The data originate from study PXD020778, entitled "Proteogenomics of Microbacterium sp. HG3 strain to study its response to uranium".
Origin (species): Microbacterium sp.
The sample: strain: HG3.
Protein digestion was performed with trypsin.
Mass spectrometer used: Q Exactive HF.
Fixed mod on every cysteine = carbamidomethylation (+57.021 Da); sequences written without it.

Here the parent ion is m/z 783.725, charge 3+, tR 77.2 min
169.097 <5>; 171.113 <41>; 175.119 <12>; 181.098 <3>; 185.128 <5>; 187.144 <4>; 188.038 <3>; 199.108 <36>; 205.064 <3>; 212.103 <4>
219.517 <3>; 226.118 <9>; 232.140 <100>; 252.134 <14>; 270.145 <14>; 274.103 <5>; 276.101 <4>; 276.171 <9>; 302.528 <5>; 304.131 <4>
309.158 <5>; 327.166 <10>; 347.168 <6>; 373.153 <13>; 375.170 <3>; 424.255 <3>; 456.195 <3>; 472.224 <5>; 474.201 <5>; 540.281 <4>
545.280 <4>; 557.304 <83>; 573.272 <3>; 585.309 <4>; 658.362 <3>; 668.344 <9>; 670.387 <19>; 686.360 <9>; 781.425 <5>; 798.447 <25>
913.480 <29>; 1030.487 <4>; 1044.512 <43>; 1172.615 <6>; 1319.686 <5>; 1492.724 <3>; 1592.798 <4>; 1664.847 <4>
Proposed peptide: TPAGM(ox)VLATGDFKMDQLPLDGR
Match probability: 99%
PTMs: oxidation on M5
Chemical formula: C101H165N27O33S2
Calculated monoisotopic mass: 2348.1505 Da
Explained intensity: 94%
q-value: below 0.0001
Precursor neutral mass: 2348.153 Da
Annotated peaks: 169.10 int(PA) | 171.11 a2+ | 175.12 y1+ | 181.10 b2-H2O+ | 185.13 int(LA) | 199.11 b2+ | 205.06 int(GM(ox)) | 226.12 int(PAG) | 232.14 y2+ | 252.13 b3-H2O+ | 270.15 b3+ | 274.10 int(TGD) | 276.10 int(AGM(ox)) | 276.17 int(FK) | 304.13 int(GM(ox)V) | 309.16 b4-H2O+ | 327.17 b4+ | 347.17 y3+ | 373.15 int(PAGM(ox)) | 375.17 int(KMD) | 456.20 b5-H2O+ | 472.22 int(PAGM(ox)V) | 474.20 b5+ | 540.28 y5-NH3+ | 557.30 y5+ | 573.27 b6+ | 585.31 int(PAGM(ox)VL) | 658.36 a7+ | 668.34 b7-H2O+ | 670.39 y6+ | 686.36 b7+ | 781.43 y7-NH3+ | 798.45 y7+ | 913.48 y8+ | 1030.49 b11+ | 1044.51 y9+ | 1172.62 y10+ | 1319.69 y11+